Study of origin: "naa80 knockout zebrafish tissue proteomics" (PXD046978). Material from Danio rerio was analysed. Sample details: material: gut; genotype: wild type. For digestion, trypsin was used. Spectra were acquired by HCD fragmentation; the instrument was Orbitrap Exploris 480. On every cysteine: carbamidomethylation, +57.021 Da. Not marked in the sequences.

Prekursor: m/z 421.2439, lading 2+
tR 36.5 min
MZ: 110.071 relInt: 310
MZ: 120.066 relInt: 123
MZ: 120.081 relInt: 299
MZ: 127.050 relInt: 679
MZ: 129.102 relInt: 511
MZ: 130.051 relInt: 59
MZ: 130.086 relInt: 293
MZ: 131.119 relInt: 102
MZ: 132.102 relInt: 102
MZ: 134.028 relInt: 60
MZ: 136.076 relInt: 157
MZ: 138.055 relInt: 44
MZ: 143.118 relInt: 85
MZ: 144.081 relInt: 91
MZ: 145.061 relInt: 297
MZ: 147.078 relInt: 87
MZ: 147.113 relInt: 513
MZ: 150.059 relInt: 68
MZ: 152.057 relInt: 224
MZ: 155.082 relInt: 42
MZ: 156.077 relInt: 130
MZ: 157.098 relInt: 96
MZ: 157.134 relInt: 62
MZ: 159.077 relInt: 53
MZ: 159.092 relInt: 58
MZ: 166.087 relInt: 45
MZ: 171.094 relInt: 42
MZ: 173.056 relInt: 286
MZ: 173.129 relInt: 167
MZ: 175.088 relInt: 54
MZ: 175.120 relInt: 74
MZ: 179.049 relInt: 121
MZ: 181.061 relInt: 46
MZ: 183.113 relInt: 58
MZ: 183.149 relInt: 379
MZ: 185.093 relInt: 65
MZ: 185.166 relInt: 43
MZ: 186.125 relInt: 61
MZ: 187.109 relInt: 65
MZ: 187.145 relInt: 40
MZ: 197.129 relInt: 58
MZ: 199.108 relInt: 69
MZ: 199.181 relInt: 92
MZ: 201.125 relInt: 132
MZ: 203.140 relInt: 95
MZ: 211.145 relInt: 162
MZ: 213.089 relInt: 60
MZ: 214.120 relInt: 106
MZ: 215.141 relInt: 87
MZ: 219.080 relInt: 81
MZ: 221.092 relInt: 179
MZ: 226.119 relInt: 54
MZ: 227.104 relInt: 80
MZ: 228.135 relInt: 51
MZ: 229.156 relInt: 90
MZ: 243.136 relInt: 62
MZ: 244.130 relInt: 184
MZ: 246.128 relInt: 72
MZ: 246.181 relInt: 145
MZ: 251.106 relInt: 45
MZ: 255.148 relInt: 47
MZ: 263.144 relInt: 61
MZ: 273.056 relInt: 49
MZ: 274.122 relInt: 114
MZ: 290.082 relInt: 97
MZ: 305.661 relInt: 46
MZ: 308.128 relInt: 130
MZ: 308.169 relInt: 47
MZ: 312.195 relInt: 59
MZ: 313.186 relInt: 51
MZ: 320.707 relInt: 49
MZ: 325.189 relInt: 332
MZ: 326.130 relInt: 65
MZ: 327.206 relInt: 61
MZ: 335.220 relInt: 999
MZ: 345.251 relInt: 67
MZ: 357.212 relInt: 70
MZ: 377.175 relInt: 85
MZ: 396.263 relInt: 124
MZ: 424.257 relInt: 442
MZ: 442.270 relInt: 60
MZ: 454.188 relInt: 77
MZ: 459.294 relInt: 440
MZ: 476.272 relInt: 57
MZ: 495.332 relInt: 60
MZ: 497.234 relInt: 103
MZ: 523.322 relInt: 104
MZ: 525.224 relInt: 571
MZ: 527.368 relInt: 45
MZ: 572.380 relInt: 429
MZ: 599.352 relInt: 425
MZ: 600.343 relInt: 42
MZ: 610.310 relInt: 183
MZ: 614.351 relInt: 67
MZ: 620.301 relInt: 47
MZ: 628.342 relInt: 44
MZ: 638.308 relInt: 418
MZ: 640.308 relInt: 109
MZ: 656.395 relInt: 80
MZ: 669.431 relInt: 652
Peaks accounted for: 129.102 is y1-H2O, 130.086 is y1-NH3, 145.061 is a2, 147.113 is y1, 173.056 is b2, 229.156 is y2-NH3, 246.181 is y2, 313.186 is internal-NVV, 325.189 is internal-PIN, 327.206 is internal-INV, 335.220 is y6^2, 345.251 is y3, 424.257 is internal-PINV, 442.270 is y4-NH3, 459.294 is y4, 497.234 is b5, 523.322 is internal-PINVV, 572.380 is y5, 669.431 is y6
Peptide: GDPINVVK
ID confidence: 0.99
Alternative assignments: nothing close
Modified residues: none
Formula: C37H64N10O12
Calculated mass: 840.4705 Da
Intensity explained: 39%
Neutral mass: 840.473 Da